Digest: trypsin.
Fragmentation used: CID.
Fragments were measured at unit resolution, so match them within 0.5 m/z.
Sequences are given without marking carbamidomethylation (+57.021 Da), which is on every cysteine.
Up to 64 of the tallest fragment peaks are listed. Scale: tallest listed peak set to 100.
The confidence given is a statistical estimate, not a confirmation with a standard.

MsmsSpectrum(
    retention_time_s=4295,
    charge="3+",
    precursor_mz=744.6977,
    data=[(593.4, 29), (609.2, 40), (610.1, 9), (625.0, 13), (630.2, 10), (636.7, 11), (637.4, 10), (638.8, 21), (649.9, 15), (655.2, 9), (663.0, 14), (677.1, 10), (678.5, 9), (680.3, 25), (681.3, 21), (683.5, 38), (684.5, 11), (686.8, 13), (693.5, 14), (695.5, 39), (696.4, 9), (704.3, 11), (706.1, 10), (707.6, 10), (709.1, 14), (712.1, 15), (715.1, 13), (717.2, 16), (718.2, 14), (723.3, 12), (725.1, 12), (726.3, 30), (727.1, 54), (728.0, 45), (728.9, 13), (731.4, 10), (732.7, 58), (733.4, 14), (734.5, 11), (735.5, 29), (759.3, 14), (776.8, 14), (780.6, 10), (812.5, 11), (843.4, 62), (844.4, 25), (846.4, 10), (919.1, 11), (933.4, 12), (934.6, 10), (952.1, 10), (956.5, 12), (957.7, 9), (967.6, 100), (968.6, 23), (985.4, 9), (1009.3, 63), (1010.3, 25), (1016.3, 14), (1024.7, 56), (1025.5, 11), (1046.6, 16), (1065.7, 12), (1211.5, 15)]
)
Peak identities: 609.2: y5, 610.1: y5 isotope, 638.8: b11^2+, 680.3: y6, 683.5: y17^3+, 695.5: b12^2+, 776.8: b13^2+, 812.5: b14^2+, 843.4: y7, 844.4: y7 isotope, 919.1: y15^2+, 956.5: y8, 967.6: y16^2+, 1016.3: b9, 1024.7: y17^2+
First choice: IANPDFKDDPYIYAFDSLK, probability 0.99
Error: -3.3 ppm | Intensity explained: 36% | Backbone bonds with an ion: 8 of 18 | Observed mass: 2231.071 Da | Residues whose order the peaks leave open: I1-A2, D5-D9, P10-Y11, F15-K19